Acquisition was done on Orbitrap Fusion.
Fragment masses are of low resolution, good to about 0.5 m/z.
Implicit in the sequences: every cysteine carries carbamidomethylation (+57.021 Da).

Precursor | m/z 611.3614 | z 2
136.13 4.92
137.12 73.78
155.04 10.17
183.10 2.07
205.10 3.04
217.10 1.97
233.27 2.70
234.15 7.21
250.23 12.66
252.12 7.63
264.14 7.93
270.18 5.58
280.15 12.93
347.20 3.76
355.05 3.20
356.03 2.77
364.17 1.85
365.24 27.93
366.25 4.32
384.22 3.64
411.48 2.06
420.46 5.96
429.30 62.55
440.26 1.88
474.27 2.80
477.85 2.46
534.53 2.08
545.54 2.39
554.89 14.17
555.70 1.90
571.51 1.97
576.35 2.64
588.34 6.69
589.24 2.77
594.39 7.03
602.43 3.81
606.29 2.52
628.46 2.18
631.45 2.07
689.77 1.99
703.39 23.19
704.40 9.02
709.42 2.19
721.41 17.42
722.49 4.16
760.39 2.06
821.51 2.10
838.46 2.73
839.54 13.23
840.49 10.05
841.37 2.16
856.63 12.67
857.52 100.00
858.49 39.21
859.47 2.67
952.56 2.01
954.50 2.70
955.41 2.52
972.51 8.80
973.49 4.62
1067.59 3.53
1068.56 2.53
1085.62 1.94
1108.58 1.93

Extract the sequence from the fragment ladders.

Neutral precursor mass: 1220.708 Da, from m/z 611.3614 at charge 2+.

Beginning at water plus a proton (19.018), read the y ions from the C-terminus:
y(n) 155.04: +136.02 = unidentified residues
y(n) 270.18: +115.14 = D
y(n) 384.22: +114.04 = N
y(n) 594.39: +210.17 = a gap consistent with L/I + P
y(n) 760.39: +166.00 = unidentified residues
y(n) 857.52: +97.13 = P
y(n) 972.51: +114.99 = D
What is left from the last y ion to MH+: 249.21 = unidentified residues

b series from the N-terminal end, starting value H+ (1.007):
b(n) 250.23: +249.22 = unidentified residues
b(n) 365.24: +115.01 = D
b(n) 628.46: +263.22 = unidentified residues
b(n) 838.46: +210.00 = a gap consistent with L/I + P
b(n) 952.56: +114.10 = N
b(n) 1067.59: +115.03 = D
Spacing between the final b ion and MH+ minus water: 136.11 = unidentified residues

These steps get as far as [gap 249.22]DP[gap 166.00][gap 210.00]ND[gap 136.02], leaving the gaps open.

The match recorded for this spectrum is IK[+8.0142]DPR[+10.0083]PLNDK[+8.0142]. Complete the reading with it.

249.22 Da is IK[+8.0142], whose residues add up to 249.193.
166.00 Da is R[+10.0083], whose residues add up to 166.109.
210.00 Da is PL, whose residues add up to 210.137.
136.02 Da is K[+8.0142], whose residues add up to 136.109.
Calculated mass 1220.709 Da; observed 1220.708 Da.

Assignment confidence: 0.99
Matched peaks: y1-H2O = 137.12 | y1 = 155.04 | b2-NH3 = 233.27 | b2 = 250.23 | y2-H2O = 252.12 | y2 = 270.18 | b3-H2O = 347.20 | b3 = 365.24 | y3 = 384.22 | y7^2 = 429.30 | y9^2 = 554.89 | y5-H2O = 576.35 | y5 = 594.39 | precursor-H2O^2 = 602.43 | b5 = 628.46 | y6 = 760.39 | b7-NH3 = 821.51 | b7 = 838.46 | y7-H2O = 839.54 | y7 = 857.52 | y7 iso1 = 858.49 | b8 = 952.56 | y8-H2O = 954.50 | y8 = 972.51 | y8 iso1 = 973.49 | b9 = 1067.59 | b9 iso1 = 1068.56